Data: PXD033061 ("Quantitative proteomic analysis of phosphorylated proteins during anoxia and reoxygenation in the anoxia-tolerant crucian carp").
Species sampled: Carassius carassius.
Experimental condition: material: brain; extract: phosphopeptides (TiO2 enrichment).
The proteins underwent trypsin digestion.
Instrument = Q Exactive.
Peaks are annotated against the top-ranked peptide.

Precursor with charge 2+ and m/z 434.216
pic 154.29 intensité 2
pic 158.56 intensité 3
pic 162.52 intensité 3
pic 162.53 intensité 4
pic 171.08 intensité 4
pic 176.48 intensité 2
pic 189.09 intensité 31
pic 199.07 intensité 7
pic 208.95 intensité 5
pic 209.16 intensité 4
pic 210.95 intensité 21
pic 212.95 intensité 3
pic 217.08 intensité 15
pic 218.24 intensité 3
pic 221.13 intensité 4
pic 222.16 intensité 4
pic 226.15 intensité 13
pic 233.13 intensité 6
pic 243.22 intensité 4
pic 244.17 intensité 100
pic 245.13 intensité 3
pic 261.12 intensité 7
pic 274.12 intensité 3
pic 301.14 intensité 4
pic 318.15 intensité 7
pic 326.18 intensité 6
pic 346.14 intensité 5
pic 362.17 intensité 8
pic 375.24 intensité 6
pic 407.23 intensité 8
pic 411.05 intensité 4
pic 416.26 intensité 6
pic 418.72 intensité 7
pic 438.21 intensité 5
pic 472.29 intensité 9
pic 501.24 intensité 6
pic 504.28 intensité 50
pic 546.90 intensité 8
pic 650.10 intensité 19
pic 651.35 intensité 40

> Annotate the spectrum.
244.17 y2 | 407.23 y3 | 504.28 y4 | 651.35 y5 | 326.18 y5++ | 217.08 b2 | 226.15 y2-H2O | 199.07 b2-H2O | 346.14 b3-H2O | 189.09 a2 | 233.13 PY-CO internal | 245.13 FP internal | 261.12 PY internal

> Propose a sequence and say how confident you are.
1) DTFPYPK: probable

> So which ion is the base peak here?
You are looking at y2 at m/z 244.17, which corresponds to the last 2 residues (PK), charge 1+.